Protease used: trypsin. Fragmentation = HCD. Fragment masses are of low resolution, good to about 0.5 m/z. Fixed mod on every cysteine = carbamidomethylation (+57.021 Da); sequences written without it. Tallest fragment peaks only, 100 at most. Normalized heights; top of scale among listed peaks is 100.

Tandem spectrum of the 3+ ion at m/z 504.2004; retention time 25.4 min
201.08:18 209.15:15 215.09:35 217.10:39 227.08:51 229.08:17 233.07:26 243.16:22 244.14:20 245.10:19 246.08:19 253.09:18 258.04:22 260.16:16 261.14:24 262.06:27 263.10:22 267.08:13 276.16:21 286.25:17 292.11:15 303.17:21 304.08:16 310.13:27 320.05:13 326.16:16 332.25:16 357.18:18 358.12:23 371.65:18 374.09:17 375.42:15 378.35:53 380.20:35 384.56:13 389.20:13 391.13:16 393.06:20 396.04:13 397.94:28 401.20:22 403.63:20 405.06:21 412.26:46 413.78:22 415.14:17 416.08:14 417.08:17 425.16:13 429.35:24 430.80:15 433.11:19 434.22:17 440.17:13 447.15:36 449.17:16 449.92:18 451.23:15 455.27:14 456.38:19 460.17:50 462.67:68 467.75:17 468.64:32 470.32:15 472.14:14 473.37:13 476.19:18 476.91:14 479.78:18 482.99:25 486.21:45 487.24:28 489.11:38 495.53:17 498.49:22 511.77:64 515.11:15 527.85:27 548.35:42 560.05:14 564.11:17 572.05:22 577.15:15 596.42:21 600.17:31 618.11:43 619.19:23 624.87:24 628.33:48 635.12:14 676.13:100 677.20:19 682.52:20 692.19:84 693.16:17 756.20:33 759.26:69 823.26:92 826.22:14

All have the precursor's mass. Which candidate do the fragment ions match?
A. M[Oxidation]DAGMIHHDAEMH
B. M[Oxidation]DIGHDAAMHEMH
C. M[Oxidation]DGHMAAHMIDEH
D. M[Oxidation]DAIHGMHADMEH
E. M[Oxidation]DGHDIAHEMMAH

Answer: E

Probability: 0.99
Annotated peaks: 227.08 y2, 320.05 b3, 358.12 y3, 378.35 y6++, 413.78 y7++, 447.15 b8++, 470.32 y8++, 489.11 y4, 511.77 b9++, 527.85 y9++, 572.05 b5, 577.15 b10++, 596.42 y10++, 618.11 y5, 619.19 y5 isotope, 624.87 y11++, 756.20 b7, 826.22 y7